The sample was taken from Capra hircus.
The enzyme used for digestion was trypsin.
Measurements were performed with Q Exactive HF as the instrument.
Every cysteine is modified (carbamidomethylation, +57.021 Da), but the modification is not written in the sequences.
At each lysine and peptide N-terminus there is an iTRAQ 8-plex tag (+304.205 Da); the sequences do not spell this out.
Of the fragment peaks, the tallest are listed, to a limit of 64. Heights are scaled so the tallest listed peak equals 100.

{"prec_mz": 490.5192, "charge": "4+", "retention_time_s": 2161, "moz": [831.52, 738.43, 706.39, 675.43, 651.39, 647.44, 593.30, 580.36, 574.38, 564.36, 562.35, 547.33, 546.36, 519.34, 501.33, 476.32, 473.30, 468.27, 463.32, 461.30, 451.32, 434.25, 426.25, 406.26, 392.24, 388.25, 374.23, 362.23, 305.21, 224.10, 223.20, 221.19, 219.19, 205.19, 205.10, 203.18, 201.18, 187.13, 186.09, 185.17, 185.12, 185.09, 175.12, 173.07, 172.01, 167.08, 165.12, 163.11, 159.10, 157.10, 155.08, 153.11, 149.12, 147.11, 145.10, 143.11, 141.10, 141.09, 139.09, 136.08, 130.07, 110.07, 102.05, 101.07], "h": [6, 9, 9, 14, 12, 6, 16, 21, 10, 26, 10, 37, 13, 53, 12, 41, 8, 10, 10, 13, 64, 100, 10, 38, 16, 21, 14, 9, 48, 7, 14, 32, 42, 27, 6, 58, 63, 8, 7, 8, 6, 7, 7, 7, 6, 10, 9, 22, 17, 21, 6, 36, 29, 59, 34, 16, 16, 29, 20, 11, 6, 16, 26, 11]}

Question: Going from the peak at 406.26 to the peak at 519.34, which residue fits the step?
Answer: They sit 113.08 apart, and that matches leucine or isoleucine (L/I) (residue mass 113.08).

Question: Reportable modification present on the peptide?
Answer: None to report.

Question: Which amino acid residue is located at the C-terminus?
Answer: K = lysine.

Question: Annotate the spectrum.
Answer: y1 +K 451.32 | y2 +E 580.36 | y3 +A 651.39 | y4 +S 738.43 | b1 +T 406.26 | b2 +L 519.34 | y2-H2O 562.35 | b2-H2O 501.33 | imm(Q) 101.07 | imm(E) 102.05

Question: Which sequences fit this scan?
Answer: TLFGQESGPSAEK
How sure: 0.99
Also possible: none in contention

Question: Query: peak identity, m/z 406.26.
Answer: The signal at m/z 406.26 corresponds to b1, namely the first residue (T), charge 1+.

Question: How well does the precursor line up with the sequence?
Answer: Computed m/z 490.5215, giving -4.8 ppm error.